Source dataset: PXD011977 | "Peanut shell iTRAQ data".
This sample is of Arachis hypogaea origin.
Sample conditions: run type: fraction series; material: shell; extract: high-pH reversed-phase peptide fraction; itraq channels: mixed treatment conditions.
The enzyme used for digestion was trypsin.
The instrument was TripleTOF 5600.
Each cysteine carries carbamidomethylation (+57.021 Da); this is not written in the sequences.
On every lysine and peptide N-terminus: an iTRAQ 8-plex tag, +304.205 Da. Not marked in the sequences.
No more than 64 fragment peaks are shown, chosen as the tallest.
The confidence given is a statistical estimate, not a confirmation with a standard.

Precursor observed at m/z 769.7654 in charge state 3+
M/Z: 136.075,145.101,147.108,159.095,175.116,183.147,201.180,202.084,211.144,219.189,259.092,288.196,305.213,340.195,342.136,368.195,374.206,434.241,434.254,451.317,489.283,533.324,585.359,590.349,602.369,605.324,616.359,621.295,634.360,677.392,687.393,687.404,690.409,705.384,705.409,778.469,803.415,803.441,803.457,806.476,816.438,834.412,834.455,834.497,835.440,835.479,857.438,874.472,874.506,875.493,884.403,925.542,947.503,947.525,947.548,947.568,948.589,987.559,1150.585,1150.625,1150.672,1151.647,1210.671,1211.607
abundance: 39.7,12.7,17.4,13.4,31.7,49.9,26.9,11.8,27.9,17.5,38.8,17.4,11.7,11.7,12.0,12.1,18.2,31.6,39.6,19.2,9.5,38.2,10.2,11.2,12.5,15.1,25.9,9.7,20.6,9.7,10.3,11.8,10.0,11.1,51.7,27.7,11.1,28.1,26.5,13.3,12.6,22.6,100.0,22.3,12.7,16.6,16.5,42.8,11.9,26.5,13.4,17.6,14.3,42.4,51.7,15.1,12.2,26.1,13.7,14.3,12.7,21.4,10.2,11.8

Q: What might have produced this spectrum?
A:
* EVTAELPIYLANSLNSLR | 0.99

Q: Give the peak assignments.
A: y1 175.116, y4 489.283, y5 602.369, y7 803.441, y8 874.472, y9 987.559, y10 1150.625, b1 434.254, b2 533.324, b3 634.360, b4 705.409, b5 834.455, b6 947.525, y8-NH3 857.438, b3-H2O 616.359, b4-H2O 687.393, b5-H2O 816.438, int LP-CO 183.147, int NS 202.084, int LP 211.144, int PIY 374.206, imm Y 136.075, cleaved tag 305.213